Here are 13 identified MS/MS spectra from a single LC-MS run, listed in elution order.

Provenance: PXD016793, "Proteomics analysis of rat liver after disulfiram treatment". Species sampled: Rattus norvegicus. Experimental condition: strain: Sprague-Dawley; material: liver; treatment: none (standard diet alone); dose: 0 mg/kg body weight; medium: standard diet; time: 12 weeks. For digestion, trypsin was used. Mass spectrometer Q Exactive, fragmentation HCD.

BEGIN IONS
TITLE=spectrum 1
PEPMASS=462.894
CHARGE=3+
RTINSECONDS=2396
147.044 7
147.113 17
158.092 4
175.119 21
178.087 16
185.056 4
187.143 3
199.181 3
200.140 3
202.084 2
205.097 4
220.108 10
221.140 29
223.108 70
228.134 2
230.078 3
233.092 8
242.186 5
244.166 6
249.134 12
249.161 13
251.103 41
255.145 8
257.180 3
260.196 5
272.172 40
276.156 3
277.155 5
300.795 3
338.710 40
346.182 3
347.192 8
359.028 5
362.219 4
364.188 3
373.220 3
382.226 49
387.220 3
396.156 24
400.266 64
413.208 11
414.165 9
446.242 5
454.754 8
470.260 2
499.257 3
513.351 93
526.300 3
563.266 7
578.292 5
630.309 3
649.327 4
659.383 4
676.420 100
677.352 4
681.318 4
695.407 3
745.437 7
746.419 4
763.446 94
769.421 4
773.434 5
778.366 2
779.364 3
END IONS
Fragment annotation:
y1 147.113
a2 202.084
b2 230.078
y2-H2O 242.186
y2 260.196
y4 526.300
y6 769.421
Proposed sequence: DNSGMIDKHELK
How sure: fairly confident, 90%

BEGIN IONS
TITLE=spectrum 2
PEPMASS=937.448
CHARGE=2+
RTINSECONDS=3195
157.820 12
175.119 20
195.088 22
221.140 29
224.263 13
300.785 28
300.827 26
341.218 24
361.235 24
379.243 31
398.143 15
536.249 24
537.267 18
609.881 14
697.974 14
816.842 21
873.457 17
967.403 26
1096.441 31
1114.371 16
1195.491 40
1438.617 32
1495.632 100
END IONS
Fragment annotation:
y1 175.119
int. HG 195.088
b3-H2O 361.235
b3 379.243
y4 536.249
y8 967.403
y9 1096.441
y10 1195.491
y13 1438.617
y14 1495.632
Proposed sequence: KIHGGSVVEMQGDEMTR
How sure: fairly confident, 90%

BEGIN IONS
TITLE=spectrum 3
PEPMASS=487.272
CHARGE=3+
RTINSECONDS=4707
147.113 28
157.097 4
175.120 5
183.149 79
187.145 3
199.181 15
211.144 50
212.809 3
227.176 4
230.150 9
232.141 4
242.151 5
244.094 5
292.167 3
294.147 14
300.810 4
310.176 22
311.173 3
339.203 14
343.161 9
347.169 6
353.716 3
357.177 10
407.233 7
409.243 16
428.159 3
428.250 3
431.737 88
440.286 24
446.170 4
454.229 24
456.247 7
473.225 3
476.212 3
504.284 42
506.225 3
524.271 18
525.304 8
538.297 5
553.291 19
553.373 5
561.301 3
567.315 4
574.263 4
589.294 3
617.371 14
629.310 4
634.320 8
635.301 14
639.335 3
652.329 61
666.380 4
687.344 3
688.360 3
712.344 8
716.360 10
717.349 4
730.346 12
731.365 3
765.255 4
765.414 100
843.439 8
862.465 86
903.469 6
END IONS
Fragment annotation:
y1 147.113
b2 157.097
y2-CH4SO 230.150
y2 294.147
y3 407.233
y4-CH4SO 440.286
y4 504.284
y5-CH4SO 553.373
y5 617.371
b6 629.310
b7-H2O 712.344
b7 730.346
b8 843.439
Proposed sequence: GVKPSC(cam)TIIPLM(ox)K
How sure: fairly confident, 90%

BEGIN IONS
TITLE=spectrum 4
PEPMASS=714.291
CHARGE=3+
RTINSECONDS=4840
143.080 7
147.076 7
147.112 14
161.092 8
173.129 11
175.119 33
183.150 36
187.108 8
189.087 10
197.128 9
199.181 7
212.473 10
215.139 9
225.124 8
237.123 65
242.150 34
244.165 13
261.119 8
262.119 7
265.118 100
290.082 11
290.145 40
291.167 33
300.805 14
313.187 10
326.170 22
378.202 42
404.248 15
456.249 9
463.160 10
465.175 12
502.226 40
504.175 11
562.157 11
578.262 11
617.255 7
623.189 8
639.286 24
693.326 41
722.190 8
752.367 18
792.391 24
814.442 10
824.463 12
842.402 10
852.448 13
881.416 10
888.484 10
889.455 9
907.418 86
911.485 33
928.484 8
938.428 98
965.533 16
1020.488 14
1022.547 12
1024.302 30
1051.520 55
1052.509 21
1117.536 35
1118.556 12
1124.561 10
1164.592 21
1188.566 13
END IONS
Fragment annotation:
y1 147.112
a2 161.092
b2 189.087
y3 291.167
int. DPI 326.170
y4 404.248
b4 463.160
int. DVC(cam)E 504.175
b5 623.189
y6 693.326
y7 792.391
y8 907.418
y9 1020.488
b9 1024.302
y10 1117.536
Proposed sequence: STNC(cam)C(cam)GDNDPIDVC(cam)EIGSK
How sure: confident, 99%
Likely interfering peptide: TYIIGELHPDDR (2+), giving y1 175.119, b2 265.118, y2 290.145, b3 378.202, y4 502.226, y5 639.286, y6 752.367, y8 938.428, y9 1051.520, y10 1164.592

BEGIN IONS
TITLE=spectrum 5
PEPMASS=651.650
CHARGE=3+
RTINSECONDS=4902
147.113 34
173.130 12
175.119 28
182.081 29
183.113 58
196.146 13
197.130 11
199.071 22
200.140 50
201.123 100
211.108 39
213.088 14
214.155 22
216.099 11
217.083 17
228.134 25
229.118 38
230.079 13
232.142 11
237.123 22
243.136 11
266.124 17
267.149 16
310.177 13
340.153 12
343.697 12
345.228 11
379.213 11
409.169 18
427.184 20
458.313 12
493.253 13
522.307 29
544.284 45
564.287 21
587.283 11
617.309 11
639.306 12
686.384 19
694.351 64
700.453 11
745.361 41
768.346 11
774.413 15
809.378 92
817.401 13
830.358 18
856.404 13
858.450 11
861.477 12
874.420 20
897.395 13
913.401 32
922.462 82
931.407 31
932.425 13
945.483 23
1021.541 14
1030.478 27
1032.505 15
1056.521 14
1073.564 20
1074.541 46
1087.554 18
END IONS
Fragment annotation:
y1 175.119
y4 522.307
b5 587.283
y6 694.351
y7 809.378
b7 830.358
b8-H2O 913.401
y8 922.462
b8 931.407
y9 1021.541
b9 1030.478
Proposed sequence: KSQNEQDTVLDGDFTVR with an M+1 precursor
How sure: fairly confident, 90%

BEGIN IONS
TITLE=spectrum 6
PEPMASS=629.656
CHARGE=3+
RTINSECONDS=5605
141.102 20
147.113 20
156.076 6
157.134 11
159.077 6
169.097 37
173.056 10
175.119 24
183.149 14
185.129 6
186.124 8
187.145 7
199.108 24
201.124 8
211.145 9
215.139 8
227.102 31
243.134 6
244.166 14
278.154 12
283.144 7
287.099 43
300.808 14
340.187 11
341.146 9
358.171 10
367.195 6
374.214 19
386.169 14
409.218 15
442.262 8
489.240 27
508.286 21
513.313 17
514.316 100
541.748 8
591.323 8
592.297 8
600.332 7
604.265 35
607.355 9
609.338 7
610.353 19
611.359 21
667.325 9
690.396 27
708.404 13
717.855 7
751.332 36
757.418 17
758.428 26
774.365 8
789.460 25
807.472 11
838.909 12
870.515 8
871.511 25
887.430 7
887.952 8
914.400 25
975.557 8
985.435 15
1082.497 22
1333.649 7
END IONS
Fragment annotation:
y1 147.113
a2 183.149
b2 211.145
y2 278.154
b3 340.187
y12 2+ 667.325
y13 2+ 717.855
y15 2+ 838.909
y16 2+ 887.430
y12 1333.649
Proposed sequence: LPELTPAERDDLASTMK
How sure: fairly confident, 90%
Likely interfering peptide: DGNVIFPAPTPK (2+), giving b2 173.056, y2 244.166, b3 287.099, b4 386.169, y6 610.353, y8 870.515

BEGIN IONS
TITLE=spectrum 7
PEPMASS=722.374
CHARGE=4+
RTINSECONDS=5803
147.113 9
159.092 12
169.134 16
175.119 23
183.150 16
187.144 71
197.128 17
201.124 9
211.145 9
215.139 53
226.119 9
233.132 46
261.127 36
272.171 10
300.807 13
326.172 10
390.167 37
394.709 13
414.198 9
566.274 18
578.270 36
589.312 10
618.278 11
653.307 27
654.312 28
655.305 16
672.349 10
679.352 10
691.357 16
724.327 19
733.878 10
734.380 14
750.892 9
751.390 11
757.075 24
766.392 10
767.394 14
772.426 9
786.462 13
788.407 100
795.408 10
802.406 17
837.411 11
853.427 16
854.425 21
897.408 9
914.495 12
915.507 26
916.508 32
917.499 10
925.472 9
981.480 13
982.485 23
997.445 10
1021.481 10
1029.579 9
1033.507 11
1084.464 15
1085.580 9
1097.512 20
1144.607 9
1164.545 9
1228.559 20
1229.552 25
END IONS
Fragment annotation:
y1 175.119
b2-CH4SO 197.128
a2 233.132
b2 261.127
b3-CH4SO 326.172
b3 390.167
y8 2+ 394.709
y6 578.270
b5 618.278
y7 691.357
y16 2+ 733.878
y16 2+ isotope 734.380
y23 3+ 757.075
y8 788.407
y24 3+ 795.408
y17 2+ 802.406
y9 925.472
y10 982.485
Proposed sequence: M(ox)LEIDPQKVNVHGGAVSLGHPIGMSGAR
How sure: fairly confident, 90%
Likely interfering peptide: TIMDQSISPFM(ox)R (2+), giving b2 215.139, y4 566.274, y5 653.307, y6 766.392, y7 853.427, y8 981.480

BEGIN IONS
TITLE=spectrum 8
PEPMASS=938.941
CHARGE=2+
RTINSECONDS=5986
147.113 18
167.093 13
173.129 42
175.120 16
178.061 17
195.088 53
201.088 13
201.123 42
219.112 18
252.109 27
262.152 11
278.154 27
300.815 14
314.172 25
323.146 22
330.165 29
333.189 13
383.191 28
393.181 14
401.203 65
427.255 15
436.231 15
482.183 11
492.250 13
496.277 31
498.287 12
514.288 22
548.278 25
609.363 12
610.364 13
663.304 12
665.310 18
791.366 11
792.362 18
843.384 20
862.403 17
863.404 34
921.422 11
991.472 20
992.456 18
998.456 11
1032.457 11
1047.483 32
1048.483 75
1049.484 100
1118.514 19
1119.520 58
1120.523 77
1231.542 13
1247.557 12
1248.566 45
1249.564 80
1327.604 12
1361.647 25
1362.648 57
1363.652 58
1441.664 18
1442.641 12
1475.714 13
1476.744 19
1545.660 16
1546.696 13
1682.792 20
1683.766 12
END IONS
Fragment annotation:
y1 147.113
a2 167.093
b2 195.088
b3 252.109
y2 278.154
b4 323.146
y3 393.181
b5 436.231
y4 492.250
b7 665.310
b15-H2O 2+ 791.366
b9-NH3 862.403
y8 998.456
y11 1327.604
y12 1441.664
y15 1682.792
Proposed sequence: GHGALNDLTFTEEVDMK
How sure: confident, 99%
Likely interfering peptide: SIEALLEAGQAQDSQASR (2+), giving y1 175.120, b2 201.123, y2 262.152, b3 330.165, y3 333.189, b4 401.203, b5 514.288, y5 548.278, y6 663.304, y10 1047.483, y11 1118.514, y12 1247.557

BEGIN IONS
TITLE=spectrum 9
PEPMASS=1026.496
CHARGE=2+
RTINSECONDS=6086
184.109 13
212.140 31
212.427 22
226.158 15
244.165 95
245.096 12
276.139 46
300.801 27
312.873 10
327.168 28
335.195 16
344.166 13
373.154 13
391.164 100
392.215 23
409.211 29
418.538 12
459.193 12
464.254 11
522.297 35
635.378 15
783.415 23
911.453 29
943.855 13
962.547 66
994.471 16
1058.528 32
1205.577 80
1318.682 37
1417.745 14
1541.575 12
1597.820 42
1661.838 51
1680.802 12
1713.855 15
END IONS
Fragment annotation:
b2-CH4SO 212.140
y2-H2O 226.158
y2 244.165
int. PM(ox) 245.096
b2 276.139
b3-CH4SO 327.168
int. PM(ox)V 344.166
b3-H2O 373.154
b3 391.164
int. DPM(ox)V 459.193
y4 464.254
b7-CH4SO 783.415
y9 911.453
b8 994.471
y10 1058.528
y11 1205.577
y12 1318.682
y13 1417.745
y15 1661.838
Proposed sequence: M(ox)KDPM(ox)VIFFTSGTTGYPK
How sure: confident, 99%

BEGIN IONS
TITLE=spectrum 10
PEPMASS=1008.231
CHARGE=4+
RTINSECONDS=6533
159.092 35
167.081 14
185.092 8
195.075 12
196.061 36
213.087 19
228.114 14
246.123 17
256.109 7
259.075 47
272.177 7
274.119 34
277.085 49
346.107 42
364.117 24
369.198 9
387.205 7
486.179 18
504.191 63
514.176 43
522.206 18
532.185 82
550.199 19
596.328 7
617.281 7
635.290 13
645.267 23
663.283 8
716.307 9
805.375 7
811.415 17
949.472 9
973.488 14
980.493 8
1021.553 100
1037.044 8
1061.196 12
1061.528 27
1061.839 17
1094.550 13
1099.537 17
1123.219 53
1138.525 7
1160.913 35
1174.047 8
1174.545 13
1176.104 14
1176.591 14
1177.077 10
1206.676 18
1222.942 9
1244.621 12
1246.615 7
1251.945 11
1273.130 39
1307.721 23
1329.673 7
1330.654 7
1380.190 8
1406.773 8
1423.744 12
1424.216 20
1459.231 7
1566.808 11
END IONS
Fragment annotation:
Imm-W 159.092
b2-CH4SO 213.087
int. SW-CO 246.123
int. SW-H2O 256.109
b2-H2O 259.075
int. SW 274.119
b2 277.085
b3-H2O 346.107
b3 364.117
y3 369.198
int. SWI 387.205
a4 522.206
b4-H2O 532.185
b4 550.199
y6 596.328
a5 635.290
b5-H2O 645.267
b5 663.283
b6-H2O 716.307
y8 811.415
y27 3+ 949.472
y19 2+ 980.493
y10 1021.553
y20 2+ 1037.044
y30 3+ 1061.196
y30 3+ isotope 1061.528
y21 2+ 1094.550
y31 3+ 1099.537
y32 3+ 1123.219
y33 3+ 1160.913
y22 2+ 1176.104
y12 1206.676
y34 3+ 1222.942
y23 2+ 1244.621
y35 3+ 1251.945
y24 2+ 1273.130
y13 1307.721
y25 2+ 1329.673
y26 2+ 1380.190
y14 1406.773
y28 2+ 1459.231
y15 1566.808
Proposed sequence: EM(ox)SWIADTYASTIGHYDINAHAC(cam)VTGKPISQGGIHGR
How sure: confident, 99%

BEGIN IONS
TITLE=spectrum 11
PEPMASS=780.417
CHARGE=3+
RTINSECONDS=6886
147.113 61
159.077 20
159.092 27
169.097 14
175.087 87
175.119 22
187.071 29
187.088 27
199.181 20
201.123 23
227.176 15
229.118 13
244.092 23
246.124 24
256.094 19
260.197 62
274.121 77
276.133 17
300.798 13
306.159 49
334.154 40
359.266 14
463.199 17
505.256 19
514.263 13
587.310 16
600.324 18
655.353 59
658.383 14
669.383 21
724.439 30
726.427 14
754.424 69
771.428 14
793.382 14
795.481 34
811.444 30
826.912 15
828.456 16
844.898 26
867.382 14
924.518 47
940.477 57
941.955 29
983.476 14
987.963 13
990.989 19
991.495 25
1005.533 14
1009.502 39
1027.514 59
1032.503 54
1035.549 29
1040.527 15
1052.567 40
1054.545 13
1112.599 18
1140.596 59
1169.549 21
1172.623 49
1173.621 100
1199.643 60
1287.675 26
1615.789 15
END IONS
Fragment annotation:
y1 147.113
int. GE-CO 159.077
int. GE 187.071
int. SL 201.123
int. VE 229.118
y2 260.197
int. FQ 276.133
y3 359.266
b10-H2O 2+ 505.256
b10 2+ 514.263
y10 2+ 600.324
b6 655.353
y6 724.439
a7 726.427
b7 754.424
y7 795.481
b8 811.444
y8 924.518
b9 940.477
b18 2+ 990.989
b18 2+ isotope 991.495
b10-H2O 1009.502
b10 1027.514
y9-NH3 1035.549
b19 2+ 1040.527
y9 1052.567
b11 1140.596
y10 1199.643
b12 1287.675
b15 1615.789
Proposed sequence: QRVEAAVGESLFQEAHEVVLK
How sure: confident, 99%

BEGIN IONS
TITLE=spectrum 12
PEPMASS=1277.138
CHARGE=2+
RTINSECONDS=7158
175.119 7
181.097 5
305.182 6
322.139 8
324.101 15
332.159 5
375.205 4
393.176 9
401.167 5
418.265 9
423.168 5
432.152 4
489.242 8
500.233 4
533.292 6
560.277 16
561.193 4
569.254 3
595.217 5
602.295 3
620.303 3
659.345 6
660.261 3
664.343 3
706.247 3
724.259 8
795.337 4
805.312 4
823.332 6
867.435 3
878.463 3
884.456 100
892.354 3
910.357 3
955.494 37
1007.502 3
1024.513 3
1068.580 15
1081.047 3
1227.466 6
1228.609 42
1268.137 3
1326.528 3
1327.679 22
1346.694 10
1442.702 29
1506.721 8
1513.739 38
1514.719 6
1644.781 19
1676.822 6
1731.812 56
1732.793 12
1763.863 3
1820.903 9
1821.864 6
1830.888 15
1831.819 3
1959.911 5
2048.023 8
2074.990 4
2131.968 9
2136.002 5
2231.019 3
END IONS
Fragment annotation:
y3 305.182
b3 322.139
b4 393.176
y4 418.265
y5 533.292
b7-H2O 602.295
b7 620.303
y8 878.463
y9 1007.502
y20 2+ 1024.513
y21 2+ 1081.047
parent-H2O 2+ 1268.137
y12 1346.694
y13 1506.721
y15 1676.822
y16 1763.863
y17 1820.903
y20 2048.023
b21 2136.002
Proposed sequence: SAYALGGLGSGIC(cam)PNKETLMDLGTK
How sure: confident, 99%
Likely interfering peptide: YC(cam)VGDEVSMADVC(cam)LAPQVANAER (2+), giving y1 175.119, b2 324.101, b3 423.168, y4 489.242, y5 560.277, b5 595.217, y6 659.345, b6 724.259, b7 823.332, y8 884.456, b8 910.357, y9 955.494, y10 1068.580, b11 1227.466, y11 1228.609, b12 1326.528, y12 1327.679, y13 1442.702, y14 1513.739, y15 1644.781, y16 1731.812, y17 1830.888, y18 1959.911, y20 2131.968

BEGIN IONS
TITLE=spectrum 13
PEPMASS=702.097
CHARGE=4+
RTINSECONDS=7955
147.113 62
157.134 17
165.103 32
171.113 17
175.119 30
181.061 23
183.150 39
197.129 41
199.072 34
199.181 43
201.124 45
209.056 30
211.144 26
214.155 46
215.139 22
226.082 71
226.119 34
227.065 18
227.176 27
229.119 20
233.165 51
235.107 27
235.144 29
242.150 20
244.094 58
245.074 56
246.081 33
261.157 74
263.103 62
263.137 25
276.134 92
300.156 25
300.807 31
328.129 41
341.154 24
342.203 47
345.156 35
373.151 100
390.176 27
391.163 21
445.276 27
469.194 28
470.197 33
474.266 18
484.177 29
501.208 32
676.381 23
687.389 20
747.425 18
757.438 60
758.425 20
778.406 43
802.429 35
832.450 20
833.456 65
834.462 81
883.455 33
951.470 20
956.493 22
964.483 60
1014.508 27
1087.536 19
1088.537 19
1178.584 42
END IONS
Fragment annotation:
y1 147.113
b2-H2O 226.082
b2-NH3 227.065
b2 244.094
y2 261.157
b3-H2O 373.151
int. NFQ 390.176
b3 391.163
y4 445.276
b4-H2O 501.208
y7 802.429
y16 2+ 956.493
y18 2+ 1087.536
Proposed sequence: ENFQIFDFSLTKEEM(ox)KDIEALNK
How sure: fairly confident, 90%